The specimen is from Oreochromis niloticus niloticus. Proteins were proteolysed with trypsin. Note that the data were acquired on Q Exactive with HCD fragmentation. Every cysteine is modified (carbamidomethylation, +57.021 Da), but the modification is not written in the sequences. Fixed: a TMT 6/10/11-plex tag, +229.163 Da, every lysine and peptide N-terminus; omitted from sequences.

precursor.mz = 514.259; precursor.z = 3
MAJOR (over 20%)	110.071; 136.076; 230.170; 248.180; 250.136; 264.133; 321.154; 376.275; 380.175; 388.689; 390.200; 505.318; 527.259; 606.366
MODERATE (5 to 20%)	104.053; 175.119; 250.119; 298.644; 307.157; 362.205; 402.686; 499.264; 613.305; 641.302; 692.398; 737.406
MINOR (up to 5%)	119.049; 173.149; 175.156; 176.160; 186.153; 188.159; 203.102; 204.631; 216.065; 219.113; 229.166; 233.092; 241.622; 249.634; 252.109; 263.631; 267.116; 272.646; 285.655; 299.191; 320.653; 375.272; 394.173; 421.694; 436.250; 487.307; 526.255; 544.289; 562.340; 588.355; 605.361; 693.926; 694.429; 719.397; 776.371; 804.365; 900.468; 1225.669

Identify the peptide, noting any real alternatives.
* CHNYMTEK 99%

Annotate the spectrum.
376.275 y1, 505.318 y2, 606.366 y3, 737.406 y4, 900.468 y5, 390.200 b1, 527.259 b2, 264.133 b2++, 641.302 b3, 321.154 b3++, 804.365 b4, 402.686 b4++, 487.307 y2-H2O, 588.355 y3-H2O, 719.397 y4-H2O, 394.173 b4-NH3++, 362.205 a1, 499.264 a2, 613.305 a3, 776.371 a4, 252.109 internal-HN, 104.053 imm M, 110.071 imm H, 136.076 imm Y, 230.170 intact tag

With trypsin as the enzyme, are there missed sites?
No, none.

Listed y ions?
y1, y2, y3, y4 and y5.

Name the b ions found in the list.
b1, b2, b3 and b4.